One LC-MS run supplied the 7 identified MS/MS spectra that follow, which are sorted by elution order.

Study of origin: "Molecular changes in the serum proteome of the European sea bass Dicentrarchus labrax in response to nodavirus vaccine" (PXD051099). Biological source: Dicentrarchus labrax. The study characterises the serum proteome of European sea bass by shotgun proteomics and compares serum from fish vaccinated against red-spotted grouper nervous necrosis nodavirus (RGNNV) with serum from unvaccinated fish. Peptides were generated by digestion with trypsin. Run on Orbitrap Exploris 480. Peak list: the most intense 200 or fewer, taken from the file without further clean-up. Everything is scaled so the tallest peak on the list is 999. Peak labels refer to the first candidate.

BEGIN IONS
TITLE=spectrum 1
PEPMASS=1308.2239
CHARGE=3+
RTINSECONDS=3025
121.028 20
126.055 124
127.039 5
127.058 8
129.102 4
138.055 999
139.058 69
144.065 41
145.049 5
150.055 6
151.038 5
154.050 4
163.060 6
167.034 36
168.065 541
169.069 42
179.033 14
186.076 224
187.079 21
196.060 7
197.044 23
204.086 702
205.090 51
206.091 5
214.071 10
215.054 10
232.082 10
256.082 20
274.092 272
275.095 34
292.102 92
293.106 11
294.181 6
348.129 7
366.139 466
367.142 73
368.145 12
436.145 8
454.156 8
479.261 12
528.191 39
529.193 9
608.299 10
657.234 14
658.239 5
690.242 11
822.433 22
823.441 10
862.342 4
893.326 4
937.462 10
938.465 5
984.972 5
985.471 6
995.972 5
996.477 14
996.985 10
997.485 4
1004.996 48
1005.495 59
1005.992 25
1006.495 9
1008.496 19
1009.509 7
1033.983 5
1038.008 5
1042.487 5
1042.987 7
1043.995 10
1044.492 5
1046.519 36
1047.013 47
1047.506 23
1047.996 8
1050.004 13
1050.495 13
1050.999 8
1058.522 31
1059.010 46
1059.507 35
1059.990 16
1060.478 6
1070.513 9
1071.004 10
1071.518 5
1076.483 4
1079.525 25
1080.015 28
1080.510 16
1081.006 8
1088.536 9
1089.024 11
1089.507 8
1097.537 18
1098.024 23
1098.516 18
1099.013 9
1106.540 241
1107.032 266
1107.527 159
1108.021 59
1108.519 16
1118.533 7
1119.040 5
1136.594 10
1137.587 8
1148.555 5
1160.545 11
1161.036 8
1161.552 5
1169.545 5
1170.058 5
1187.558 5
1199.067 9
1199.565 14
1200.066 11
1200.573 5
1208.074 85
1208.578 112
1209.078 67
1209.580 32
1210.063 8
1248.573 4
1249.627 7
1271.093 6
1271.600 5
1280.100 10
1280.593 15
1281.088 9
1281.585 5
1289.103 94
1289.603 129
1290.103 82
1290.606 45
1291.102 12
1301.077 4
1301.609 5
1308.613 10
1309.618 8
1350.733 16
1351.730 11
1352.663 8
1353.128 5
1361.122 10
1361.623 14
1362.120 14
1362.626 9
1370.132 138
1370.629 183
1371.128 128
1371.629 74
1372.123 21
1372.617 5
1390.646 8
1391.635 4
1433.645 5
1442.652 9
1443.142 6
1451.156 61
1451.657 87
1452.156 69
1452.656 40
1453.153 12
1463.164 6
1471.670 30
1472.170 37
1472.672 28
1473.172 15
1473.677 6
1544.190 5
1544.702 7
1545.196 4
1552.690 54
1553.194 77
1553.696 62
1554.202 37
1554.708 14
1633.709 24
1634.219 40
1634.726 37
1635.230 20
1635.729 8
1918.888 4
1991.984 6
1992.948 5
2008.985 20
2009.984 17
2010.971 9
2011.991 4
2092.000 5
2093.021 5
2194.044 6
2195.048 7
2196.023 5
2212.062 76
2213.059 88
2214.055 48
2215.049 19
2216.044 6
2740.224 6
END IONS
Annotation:
ion	m/z
y4+	479.261
y5+	608.299
y7+	822.433
y9+	1008.496
y10+	1136.594
y12+	1350.733
y1-H2O+	129.102
HexNAc fragment oxonium	138.055
HexNAc fragment oxonium	144.065
HexNAc-2H2O oxonium	168.065
HexNAc-H2O oxonium	186.076
HexNAc oxonium	204.086
NeuAc-H2O oxonium	274.092
NeuAc oxonium	292.102
HexHexNAc oxonium	366.139
Hex2HexNAc oxonium	528.191
HexHexNAcNeuAc oxonium	657.234
Y0++	1004.996
Y1++	1106.540
Y2++	1208.074
Y3++	1289.103
Y4++	1370.132
Y5++	1451.156
Y0+	2008.985
Y1+	2212.062
HexNAc fragment oxonium isotope	139.058
HexNAc-2H2O oxonium isotope	169.069
HexNAc-H2O oxonium isotope	187.079
HexNAc oxonium isotope	205.090
HexNAc oxonium 2nd isotope	206.091
NeuAc-H2O oxonium isotope	275.095
NeuAc oxonium isotope	293.106
HexHexNAc oxonium isotope	367.142
HexHexNAc oxonium 2nd isotope	368.145
Hex2HexNAc oxonium isotope	529.193
HexHexNAcNeuAc oxonium isotope	658.239
y7+ isotope	823.441
Y0++ isotope	1005.495
Y0++ 2nd isotope	1005.992
Y0++ 3rd isotope	1006.495
Y1++ isotope	1107.032
Y1++ 2nd isotope	1107.527
Y1++ 3rd isotope	1108.021
Y2++ isotope	1208.578
Y2++ 2nd isotope	1209.078
Y2++ 3rd isotope	1209.580
Y3++ isotope	1289.603
Y3++ 2nd isotope	1290.103
Y3++ 3rd isotope	1290.606
y12+ isotope	1351.730
Y4++ isotope	1370.629
Y4++ 2nd isotope	1371.128
Y4++ 3rd isotope	1371.629
Y5++ isotope	1451.657
Y5++ 2nd isotope	1452.156
Y5++ 3rd isotope	1452.656
Y0+ isotope	2009.984
Y0+ 2nd isotope	2010.971
Y1+ isotope	2213.059
Y1+ 2nd isotope	2214.055
Y1+ 3rd isotope	2215.049
Ranking:
  KDEGN(+1913.68)DTLKADTIENAFK	fairly high, 90%

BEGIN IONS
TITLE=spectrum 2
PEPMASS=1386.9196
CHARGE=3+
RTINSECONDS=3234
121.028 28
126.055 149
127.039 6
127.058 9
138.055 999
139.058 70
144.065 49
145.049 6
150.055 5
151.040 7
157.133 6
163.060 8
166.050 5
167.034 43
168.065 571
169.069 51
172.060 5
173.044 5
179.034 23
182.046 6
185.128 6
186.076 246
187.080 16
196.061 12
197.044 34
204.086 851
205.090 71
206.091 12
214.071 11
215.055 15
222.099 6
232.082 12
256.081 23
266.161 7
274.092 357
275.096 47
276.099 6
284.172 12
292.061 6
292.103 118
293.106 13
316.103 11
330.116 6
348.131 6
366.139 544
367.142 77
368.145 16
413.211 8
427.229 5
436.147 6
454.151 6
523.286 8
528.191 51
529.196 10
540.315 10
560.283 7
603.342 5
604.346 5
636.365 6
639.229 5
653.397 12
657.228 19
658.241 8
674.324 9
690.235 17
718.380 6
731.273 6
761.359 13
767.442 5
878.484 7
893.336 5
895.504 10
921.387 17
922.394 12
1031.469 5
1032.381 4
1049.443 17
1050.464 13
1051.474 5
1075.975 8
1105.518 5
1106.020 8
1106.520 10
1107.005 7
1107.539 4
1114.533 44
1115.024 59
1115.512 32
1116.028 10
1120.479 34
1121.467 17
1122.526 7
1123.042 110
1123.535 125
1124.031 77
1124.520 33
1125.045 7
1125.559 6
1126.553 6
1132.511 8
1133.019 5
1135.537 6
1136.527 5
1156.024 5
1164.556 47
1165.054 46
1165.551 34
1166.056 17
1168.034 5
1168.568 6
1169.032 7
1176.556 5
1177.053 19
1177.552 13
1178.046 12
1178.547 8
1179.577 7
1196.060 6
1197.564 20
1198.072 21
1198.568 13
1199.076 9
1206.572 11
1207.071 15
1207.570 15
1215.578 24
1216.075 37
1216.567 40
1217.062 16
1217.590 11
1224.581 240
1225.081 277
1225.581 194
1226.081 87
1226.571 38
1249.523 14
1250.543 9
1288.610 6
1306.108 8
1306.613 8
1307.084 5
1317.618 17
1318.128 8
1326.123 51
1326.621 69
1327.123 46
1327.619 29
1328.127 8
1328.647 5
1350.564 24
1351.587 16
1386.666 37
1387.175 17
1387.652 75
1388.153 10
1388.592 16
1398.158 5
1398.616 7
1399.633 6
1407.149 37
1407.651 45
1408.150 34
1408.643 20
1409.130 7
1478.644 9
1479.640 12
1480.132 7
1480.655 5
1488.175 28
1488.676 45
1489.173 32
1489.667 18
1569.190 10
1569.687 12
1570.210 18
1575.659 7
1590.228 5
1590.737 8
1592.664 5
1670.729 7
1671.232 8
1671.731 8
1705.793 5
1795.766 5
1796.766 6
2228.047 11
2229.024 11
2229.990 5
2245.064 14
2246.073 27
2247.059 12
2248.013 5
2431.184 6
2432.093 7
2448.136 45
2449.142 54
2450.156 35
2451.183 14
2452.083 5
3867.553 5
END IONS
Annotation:
ion	m/z
y2+	284.172
y6+	761.359
y7+	921.387
y8+	1049.443
y9+	1120.479
y10+	1249.523
y11+	1350.564
b5+	540.315
b6+	653.397
y2-H2O+	266.161
HexNAc fragment oxonium	138.055
HexNAc fragment oxonium	144.065
HexNAc-2H2O oxonium	168.065
HexNAc-H2O oxonium	186.076
HexNAc oxonium	204.086
NeuAc-H2O oxonium	274.092
NeuAc oxonium	292.103
HexHexNAc oxonium	366.139
Hex2HexNAc oxonium	528.191
HexHexNAcNeuAc oxonium	657.228
Y0++	1123.042
Y1++	1224.581
Y2++	1326.123
Y3++	1407.149
Y4++	1488.175
Y5++	1569.190
Y0+	2245.064
Y1+	2448.136
HexNAc fragment oxonium isotope	139.058
HexNAc-2H2O oxonium isotope	169.069
HexNAc-H2O oxonium isotope	187.080
HexNAc oxonium isotope	205.090
HexNAc oxonium 2nd isotope	206.091
NeuAc-H2O oxonium isotope	275.096
NeuAc-H2O oxonium 2nd isotope	276.099
NeuAc oxonium isotope	293.106
HexHexNAc oxonium isotope	367.142
HexHexNAc oxonium 2nd isotope	368.145
Hex2HexNAc oxonium isotope	529.196
y7+ isotope	922.394
Y0++ isotope	1123.535
Y0++ 2nd isotope	1124.031
Y1++ isotope	1225.081
Y1++ 2nd isotope	1225.581
Y1++ 3rd isotope	1226.081
Y2++ isotope	1326.621
Y2++ 2nd isotope	1327.123
Y2++ 3rd isotope	1327.619
Y3++ isotope	1407.651
Y3++ 2nd isotope	1408.150
Y3++ 3rd isotope	1408.643
Y4++ isotope	1488.676
Y4++ 2nd isotope	1489.173
Y4++ 3rd isotope	1489.667
Y5++ isotope	1569.687
Y0+ isotope	2246.073
Y0+ 2nd isotope	2247.059
Y1+ isotope	2449.142
Y1+ 2nd isotope	2450.156
Ranking:
  ALLNQLN(+1913.68)QTEAQC(+57.02)SNFEHK	fairly high, 90%

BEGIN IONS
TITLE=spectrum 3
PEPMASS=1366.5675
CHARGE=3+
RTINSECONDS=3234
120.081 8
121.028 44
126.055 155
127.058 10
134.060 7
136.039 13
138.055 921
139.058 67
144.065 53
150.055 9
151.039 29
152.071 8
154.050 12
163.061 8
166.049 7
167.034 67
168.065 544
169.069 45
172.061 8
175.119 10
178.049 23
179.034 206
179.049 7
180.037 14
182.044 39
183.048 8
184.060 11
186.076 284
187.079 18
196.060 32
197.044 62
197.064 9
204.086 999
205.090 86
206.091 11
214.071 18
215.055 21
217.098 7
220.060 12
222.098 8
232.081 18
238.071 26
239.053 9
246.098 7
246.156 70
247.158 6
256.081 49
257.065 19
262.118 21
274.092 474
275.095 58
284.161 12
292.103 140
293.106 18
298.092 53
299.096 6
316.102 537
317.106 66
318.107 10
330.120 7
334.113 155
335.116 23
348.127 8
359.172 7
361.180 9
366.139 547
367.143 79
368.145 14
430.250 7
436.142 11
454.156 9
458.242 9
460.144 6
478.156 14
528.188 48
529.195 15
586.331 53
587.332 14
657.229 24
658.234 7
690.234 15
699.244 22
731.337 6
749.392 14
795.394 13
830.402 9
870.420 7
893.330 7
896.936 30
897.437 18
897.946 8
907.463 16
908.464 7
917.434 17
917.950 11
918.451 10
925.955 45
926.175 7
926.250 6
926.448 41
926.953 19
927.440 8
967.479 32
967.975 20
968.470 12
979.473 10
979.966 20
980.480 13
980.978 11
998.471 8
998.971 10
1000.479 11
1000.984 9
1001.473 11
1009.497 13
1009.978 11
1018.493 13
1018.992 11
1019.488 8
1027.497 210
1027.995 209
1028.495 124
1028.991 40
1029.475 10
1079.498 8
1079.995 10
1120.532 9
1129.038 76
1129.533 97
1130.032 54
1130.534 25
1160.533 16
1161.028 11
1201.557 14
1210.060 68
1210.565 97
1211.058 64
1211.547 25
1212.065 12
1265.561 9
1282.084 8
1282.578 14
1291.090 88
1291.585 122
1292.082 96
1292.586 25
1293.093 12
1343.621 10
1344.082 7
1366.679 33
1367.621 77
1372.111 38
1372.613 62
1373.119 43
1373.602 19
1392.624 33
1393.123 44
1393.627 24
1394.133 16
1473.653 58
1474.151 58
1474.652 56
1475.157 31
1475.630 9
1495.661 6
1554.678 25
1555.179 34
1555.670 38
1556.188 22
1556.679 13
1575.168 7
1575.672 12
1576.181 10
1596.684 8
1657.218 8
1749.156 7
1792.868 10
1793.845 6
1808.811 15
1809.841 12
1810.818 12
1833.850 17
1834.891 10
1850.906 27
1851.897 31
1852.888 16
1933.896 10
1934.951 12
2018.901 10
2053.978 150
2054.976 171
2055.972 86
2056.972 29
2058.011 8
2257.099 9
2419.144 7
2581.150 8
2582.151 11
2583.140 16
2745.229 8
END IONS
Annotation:
ion	m/z
y1+	175.119
y2+	246.156
y5+	586.331
y6+	749.392
y8+	907.463
y15++	795.394
b2+	262.118
HexNAc fragment oxonium	138.055
HexNAc fragment oxonium	144.065
HexNAc-2H2O oxonium	168.065
HexNAc-H2O oxonium	186.076
HexNAc oxonium	204.086
NeuAc-H2O oxonium	274.092
NeuAc oxonium	292.103
HexHexNAc oxonium	366.139
Hex2HexNAc oxonium	528.188
HexHexNAcNeuAc oxonium	657.229
Y0++	925.955
Y1++	1027.497
Y2++	1129.038
Y3++	1210.060
Y4++	1291.090
Y5++	1372.111
Y0+	1850.906
Y1+	2053.978
int. PVS	284.161
HexNAc fragment oxonium isotope	139.058
HexNAc-2H2O oxonium isotope	169.069
HexNAc-H2O oxonium isotope	187.079
HexNAc oxonium isotope	205.090
HexNAc oxonium 2nd isotope	206.091
y2+ isotope	247.158
NeuAc-H2O oxonium isotope	275.095
NeuAc oxonium isotope	293.106
HexHexNAc oxonium isotope	367.143
HexHexNAc oxonium 2nd isotope	368.145
Hex2HexNAc oxonium isotope	529.195
y5+ isotope	587.332
HexHexNAcNeuAc oxonium isotope	658.234
y8+ isotope	908.464
Y1++ isotope	1027.995
Y1++ 2nd isotope	1028.495
Y1++ 3rd isotope	1028.991
Y2++ isotope	1129.533
Y2++ 2nd isotope	1130.032
Y2++ 3rd isotope	1130.534
Y3++ isotope	1210.565
Y3++ 2nd isotope	1211.058
Y4++ isotope	1291.585
Y4++ 2nd isotope	1292.082
Y4++ 3rd isotope	1292.586
Y5++ isotope	1372.613
Y5++ 2nd isotope	1373.119
Y0+ isotope	1851.897
Y0+ 2nd isotope	1852.888
Y1+ isotope	2054.976
Y1+ 2nd isotope	2055.972
Y1+ 3rd isotope	2056.972
Ranking:
  FNPVSGEVN(+2245.80)GTYPKDAR picked at isotope +1	fairly high, 90%

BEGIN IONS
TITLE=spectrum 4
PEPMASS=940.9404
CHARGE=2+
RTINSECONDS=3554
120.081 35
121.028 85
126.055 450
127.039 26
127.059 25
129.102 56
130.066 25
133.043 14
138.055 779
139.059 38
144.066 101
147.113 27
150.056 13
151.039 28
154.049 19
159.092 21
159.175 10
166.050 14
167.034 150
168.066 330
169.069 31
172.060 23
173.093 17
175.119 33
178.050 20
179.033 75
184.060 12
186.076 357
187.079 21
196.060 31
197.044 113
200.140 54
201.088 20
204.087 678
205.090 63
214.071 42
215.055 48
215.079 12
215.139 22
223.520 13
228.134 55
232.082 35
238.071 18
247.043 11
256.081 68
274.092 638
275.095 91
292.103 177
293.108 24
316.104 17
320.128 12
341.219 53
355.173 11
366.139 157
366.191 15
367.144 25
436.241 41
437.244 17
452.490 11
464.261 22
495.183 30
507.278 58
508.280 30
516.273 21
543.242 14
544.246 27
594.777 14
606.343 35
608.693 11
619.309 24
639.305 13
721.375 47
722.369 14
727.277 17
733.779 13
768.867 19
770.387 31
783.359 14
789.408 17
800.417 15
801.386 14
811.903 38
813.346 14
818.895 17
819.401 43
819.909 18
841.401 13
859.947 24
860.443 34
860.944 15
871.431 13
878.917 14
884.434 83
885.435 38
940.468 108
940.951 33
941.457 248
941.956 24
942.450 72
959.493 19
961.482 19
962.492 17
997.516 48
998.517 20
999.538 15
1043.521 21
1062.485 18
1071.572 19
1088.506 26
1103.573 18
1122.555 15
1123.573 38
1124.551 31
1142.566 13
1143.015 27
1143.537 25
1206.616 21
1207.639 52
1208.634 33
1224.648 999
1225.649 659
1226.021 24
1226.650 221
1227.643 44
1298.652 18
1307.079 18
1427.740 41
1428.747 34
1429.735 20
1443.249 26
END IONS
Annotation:
ion	m/z
y1+	147.113
y4+	436.241
y5+	507.278
y6+	606.343
y7+	721.375
y8+	884.434
y9+	997.516
b2+	228.134
b3+	341.219
b5+	619.309
b7+	789.408
y1-H2O+	129.102
b9-H2O+	959.493
a2+	200.140
HexNAc fragment oxonium	138.055
HexNAc fragment oxonium	144.066
HexNAc-2H2O oxonium	168.066
HexNAc-H2O oxonium	186.076
HexNAc oxonium	204.087
NeuAc-H2O oxonium	274.092
NeuAc oxonium	292.103
HexHexNAc oxonium	366.139
Y0+	1224.648
Y1+	1427.740
HexNAc fragment oxonium isotope	139.059
HexNAc-2H2O oxonium isotope	169.069
HexNAc-H2O oxonium isotope	187.079
HexNAc oxonium isotope	205.090
NeuAc-H2O oxonium isotope	275.095
NeuAc oxonium isotope	293.108
HexHexNAc oxonium isotope	367.144
y4+ isotope	437.244
y5+ isotope	508.280
y8+ isotope	885.435
y9+ isotope	998.517
Y0+ isotope	1225.649
Y0+ 2nd isotope	1226.650
Y0+ 3rd isotope	1227.643
Y1+ isotope	1428.747
Ranking:
  NLLYDVASTTK plus O-linked sugar of composition HexNAc1Hex1NeuAc1 (+656.228 Da), site not determined	fairly high, 90%

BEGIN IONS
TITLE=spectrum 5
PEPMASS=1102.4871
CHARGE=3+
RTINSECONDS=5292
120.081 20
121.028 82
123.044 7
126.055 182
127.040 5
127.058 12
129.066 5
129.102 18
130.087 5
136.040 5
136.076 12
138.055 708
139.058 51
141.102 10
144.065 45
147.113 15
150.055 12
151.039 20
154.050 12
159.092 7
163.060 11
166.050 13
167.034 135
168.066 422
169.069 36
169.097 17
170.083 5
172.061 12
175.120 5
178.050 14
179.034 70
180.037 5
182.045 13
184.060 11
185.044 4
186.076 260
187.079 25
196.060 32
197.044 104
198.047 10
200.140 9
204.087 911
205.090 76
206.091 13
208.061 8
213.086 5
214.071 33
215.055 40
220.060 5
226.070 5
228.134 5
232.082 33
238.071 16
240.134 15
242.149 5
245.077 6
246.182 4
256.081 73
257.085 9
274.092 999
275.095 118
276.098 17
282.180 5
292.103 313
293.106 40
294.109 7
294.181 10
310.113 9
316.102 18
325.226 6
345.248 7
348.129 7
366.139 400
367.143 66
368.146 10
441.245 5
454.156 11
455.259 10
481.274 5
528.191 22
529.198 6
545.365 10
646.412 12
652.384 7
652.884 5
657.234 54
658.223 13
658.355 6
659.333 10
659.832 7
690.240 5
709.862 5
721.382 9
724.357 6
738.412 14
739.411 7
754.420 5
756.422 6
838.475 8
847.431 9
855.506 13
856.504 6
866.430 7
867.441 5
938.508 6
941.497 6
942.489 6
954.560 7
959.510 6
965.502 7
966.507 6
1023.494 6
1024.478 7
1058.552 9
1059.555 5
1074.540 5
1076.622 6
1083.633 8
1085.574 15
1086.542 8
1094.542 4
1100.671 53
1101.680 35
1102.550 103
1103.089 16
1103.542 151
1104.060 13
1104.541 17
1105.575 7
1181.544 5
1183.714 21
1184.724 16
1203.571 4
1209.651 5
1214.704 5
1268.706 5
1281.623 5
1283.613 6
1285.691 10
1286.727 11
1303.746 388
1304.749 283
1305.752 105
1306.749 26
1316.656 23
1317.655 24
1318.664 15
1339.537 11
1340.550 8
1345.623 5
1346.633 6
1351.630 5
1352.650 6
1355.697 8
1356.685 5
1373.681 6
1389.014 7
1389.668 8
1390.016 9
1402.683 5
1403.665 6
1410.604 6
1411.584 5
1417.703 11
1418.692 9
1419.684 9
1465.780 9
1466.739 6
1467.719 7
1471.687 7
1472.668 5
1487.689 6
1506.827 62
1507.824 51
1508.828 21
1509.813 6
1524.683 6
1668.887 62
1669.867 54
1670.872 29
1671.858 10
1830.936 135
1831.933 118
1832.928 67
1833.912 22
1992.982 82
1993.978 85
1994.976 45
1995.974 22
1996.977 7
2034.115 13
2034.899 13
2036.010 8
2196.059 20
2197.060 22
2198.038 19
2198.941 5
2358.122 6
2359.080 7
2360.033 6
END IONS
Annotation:
ion	m/z
y1+	147.113
y5+	545.365
y6+	646.412
b8+	855.506
y1-H2O+	129.102
b7-H2O+	738.412
HexNAc fragment oxonium	138.055
HexNAc fragment oxonium	144.065
HexNAc-2H2O oxonium	168.066
HexNAc-H2O oxonium	186.076
HexNAc oxonium	204.087
NeuAc-H2O oxonium	274.092
NeuAc oxonium	292.103
HexHexNAc oxonium	366.139
Hex2HexNAc oxonium	528.191
HexHexNAcNeuAc oxonium	657.234
Y0+	1100.671
Y1+	1303.746
Y2+	1506.827
Y3+	1668.887
Y4+	1830.936
Y5+	1992.982
int. IN-CO	200.140
int. IN	228.134
HexNAc fragment oxonium isotope	139.058
HexNAc-2H2O oxonium isotope	169.069
HexNAc-H2O oxonium isotope	187.079
HexNAc oxonium isotope	205.090
HexNAc oxonium 2nd isotope	206.091
NeuAc-H2O oxonium isotope	275.095
NeuAc-H2O oxonium 2nd isotope	276.098
NeuAc oxonium isotope	293.106
NeuAc oxonium 2nd isotope	294.109
HexHexNAc oxonium isotope	367.143
HexHexNAc oxonium 2nd isotope	368.146
Hex2HexNAc oxonium isotope	529.198
b7-H2O+ isotope	739.411
b8+ isotope	856.504
Y0+ isotope	1101.680
Y1+ isotope	1304.749
Y1+ 2nd isotope	1305.752
Y1+ 3rd isotope	1306.749
Y2+ isotope	1507.824
Y2+ 2nd isotope	1508.828
Y4+ isotope	1831.933
Y4+ 2nd isotope	1832.928
Y5+ isotope	1993.978
Y5+ 2nd isotope	1994.976
Y5+ 3rd isotope	1995.974
Ranking:
  NIN(+2204.77)ITSIVVK	fairly high, 90%

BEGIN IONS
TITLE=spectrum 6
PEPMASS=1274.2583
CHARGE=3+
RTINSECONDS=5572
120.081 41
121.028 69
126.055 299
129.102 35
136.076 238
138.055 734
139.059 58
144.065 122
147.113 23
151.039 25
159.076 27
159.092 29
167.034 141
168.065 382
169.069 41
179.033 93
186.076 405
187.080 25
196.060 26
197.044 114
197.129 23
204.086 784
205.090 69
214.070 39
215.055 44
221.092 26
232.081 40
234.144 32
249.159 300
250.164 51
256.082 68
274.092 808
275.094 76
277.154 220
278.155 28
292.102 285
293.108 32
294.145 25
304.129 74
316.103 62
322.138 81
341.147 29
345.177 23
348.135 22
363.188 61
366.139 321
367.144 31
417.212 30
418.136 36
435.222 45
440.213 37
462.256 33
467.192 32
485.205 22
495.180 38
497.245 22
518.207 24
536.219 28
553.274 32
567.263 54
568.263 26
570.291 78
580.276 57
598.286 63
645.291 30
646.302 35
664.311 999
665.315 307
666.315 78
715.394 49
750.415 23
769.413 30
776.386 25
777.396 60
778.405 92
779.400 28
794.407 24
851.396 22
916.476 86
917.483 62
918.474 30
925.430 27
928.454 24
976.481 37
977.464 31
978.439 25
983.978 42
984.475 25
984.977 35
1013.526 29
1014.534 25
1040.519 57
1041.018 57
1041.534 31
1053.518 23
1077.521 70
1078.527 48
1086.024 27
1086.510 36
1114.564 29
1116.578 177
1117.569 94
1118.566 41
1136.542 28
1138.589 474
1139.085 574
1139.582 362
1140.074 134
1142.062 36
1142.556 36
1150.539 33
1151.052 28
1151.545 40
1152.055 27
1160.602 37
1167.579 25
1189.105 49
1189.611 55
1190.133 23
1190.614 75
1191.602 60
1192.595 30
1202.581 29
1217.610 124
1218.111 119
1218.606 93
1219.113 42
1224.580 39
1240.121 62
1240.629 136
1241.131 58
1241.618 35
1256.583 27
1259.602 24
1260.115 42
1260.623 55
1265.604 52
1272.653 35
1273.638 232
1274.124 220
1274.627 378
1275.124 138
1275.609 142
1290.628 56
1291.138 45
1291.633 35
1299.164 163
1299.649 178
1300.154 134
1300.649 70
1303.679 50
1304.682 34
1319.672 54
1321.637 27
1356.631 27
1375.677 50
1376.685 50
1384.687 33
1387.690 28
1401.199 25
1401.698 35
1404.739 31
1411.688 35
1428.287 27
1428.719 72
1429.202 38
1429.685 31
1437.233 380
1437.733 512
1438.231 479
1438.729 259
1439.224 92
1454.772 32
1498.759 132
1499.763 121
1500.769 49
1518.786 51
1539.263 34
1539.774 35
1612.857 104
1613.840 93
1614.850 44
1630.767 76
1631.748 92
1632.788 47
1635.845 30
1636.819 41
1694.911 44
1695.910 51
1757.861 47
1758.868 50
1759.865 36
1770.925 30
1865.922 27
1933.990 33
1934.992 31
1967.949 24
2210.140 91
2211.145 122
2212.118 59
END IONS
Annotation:
ion	m/z
y4+	567.263
y5+	664.311
y6+	777.396
y9+	1116.578
y11+	1272.653
y13+	1498.759
y14+	1635.845
y17++	983.978
y18++	1040.519
y20++	1138.589
y21++	1189.105
y22++	1217.610
y23++	1299.164
b2+	277.154
b3+	440.213
b5+	598.286
b12+	1375.677
b16+	1757.861
b20+	2210.140
y1-H2O+	129.102
y12-NH3+	1384.687
y23-NH3++	1290.628
b5-H2O+	580.276
a2+	249.159
a5+	570.291
HexNAc fragment oxonium	138.055
HexNAc fragment oxonium	144.065
HexNAc-2H2O oxonium	168.065
HexNAc-H2O oxonium	186.076
HexNAc oxonium	204.086
NeuAc-H2O oxonium	274.092
NeuAc oxonium	292.102
HexHexNAc oxonium	366.139
Y0++	1437.233
int. GT	159.076
int. PV	197.129
int. YG	221.092
int. YGT-H2O	304.129
int. YGT	322.138
int. LYGT	435.222
int. PPC(+57.02)Y	518.207
immonium Y	136.076
HexNAc fragment oxonium isotope	139.059
HexNAc-2H2O oxonium isotope	169.069
HexNAc-H2O oxonium isotope	187.080
HexNAc oxonium isotope	205.090
a2+ isotope	250.164
NeuAc-H2O oxonium isotope	275.094
b2+ isotope	278.155
NeuAc oxonium isotope	293.108
HexHexNAc oxonium isotope	367.144
y4+ isotope	568.263
y5+ isotope	665.315
y5+ 2nd isotope	666.315
y17++ isotope	984.475
y17++ 2nd isotope	984.977
y18++ isotope	1041.018
y20++ isotope	1139.085
y20++ 2nd isotope	1139.582
y20++ 3rd isotope	1140.074
y21++ isotope	1189.611
y22++ isotope	1218.111
y22++ 2nd isotope	1218.606
y22++ 3rd isotope	1219.113
y23-NH3++ isotope	1291.138
y23-NH3++ 2nd isotope	1291.633
b12+ isotope	1376.685
Y0++ isotope	1437.733
Y0++ 2nd isotope	1438.231
Y0++ 3rd isotope	1438.729
y13+ isotope	1499.763
y13+ 2nd isotope	1500.769
b16+ isotope	1758.868
b16+ 2nd isotope	1759.865
b20+ isotope	2211.145
Ranking:
  YLYGTPVITTEHPEGVPEIIPPC(+57.02)YK + O-linked sugar of composition HexNAc1Hex1NeuAc2 (+947.323 Da) (site open)	fairly high, 90%

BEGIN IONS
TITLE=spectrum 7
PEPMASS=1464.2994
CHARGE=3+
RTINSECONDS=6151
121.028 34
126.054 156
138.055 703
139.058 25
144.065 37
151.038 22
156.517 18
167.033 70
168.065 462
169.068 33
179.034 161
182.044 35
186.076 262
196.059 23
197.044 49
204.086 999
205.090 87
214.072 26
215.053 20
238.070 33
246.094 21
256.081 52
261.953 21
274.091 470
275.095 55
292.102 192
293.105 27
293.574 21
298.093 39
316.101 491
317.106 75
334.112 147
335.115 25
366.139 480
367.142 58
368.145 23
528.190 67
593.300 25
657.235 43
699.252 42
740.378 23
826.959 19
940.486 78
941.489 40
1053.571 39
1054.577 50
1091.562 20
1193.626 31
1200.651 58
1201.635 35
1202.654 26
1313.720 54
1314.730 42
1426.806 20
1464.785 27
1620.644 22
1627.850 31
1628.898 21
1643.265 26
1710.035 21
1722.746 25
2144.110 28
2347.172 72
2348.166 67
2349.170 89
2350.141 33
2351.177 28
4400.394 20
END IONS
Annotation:
ion	m/z
y5+	593.300
y6+	740.378
y8+	940.486
y9+	1053.571
y10+	1200.651
y11+	1313.720
y12+	1426.806
HexNAc fragment oxonium	138.055
HexNAc fragment oxonium	144.065
HexNAc-2H2O oxonium	168.065
HexNAc-H2O oxonium	186.076
HexNAc oxonium	204.086
NeuAc-H2O oxonium	274.091
NeuAc oxonium	292.102
HexHexNAc oxonium	366.139
Hex2HexNAc oxonium	528.190
HexHexNAcNeuAc oxonium	657.235
Y0+	2144.110
Y1+	2347.172
HexNAc fragment oxonium isotope	139.058
HexNAc-2H2O oxonium isotope	169.068
HexNAc oxonium isotope	205.090
NeuAc-H2O oxonium isotope	275.095
NeuAc oxonium isotope	293.105
HexHexNAc oxonium isotope	367.142
HexHexNAc oxonium 2nd isotope	368.145
y8+ isotope	941.489
y9+ isotope	1054.577
y11+ isotope	1314.730
Y1+ isotope	2348.166
Y1+ 2nd isotope	2349.170
Ranking:
  DLN(+2245.80)SSSNLLFLSLFNFQGK picked at isotope +1	fairly high, 90%